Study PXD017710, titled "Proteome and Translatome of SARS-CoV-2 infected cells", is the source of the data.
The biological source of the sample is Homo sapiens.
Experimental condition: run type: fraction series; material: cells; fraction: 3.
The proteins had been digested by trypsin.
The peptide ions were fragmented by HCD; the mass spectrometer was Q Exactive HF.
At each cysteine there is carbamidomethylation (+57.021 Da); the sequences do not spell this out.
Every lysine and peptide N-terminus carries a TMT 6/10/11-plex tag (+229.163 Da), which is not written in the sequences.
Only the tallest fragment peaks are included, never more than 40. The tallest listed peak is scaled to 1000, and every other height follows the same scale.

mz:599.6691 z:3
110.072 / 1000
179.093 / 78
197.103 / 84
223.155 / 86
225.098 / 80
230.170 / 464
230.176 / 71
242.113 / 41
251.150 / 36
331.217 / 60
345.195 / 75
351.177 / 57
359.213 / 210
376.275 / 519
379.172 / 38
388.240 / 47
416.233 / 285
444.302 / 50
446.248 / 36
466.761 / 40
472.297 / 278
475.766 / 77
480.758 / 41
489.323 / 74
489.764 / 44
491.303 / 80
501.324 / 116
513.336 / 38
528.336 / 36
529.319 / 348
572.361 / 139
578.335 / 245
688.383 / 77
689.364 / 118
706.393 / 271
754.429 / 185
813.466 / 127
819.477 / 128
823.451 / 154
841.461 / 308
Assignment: ELQPGSHIQSDK
Match confidence: 99%
Formula: C72[13C]8H131N19[15N]2O25 | Theoretical neutral mass: 1795.9834 Da | Precursor mass error: +1.1 ppm | Explained intensity: 78% | Protein match: Choline dehydrogenase, mitochondrial (CHDH, Q8NE62) | Position in protein: 485-496 | Observed mass: 1795.985 Da | Order not fixed by the main ion series: Q3-G5
Interpreted peaks:
* 110.072 = Imm-H
* 197.103 = internal SH-CO
* 223.155 = internal HI-CO
* 225.098 = internal SH
* 230.170 = cleaved tag
* 242.113 = internal PGS
* 251.150 = internal HI
* 331.217 = a1
* 359.213 = b1
* 376.275 = y1
* 379.172 = internal PGSH
* 444.302 = a2
* 472.297 = b2
* 480.758 = b7-H2O^2
* 489.764 = b7^2
* 491.303 = y2
* 572.361 = a3
* 578.335 = y3
* 688.383 = y4-H2O
* 689.364 = y4-NH3
* 706.393 = y4
* 754.429 = b5
* 813.466 = a6
* 819.477 = y5
* 823.451 = b6-H2O
* 841.461 = b6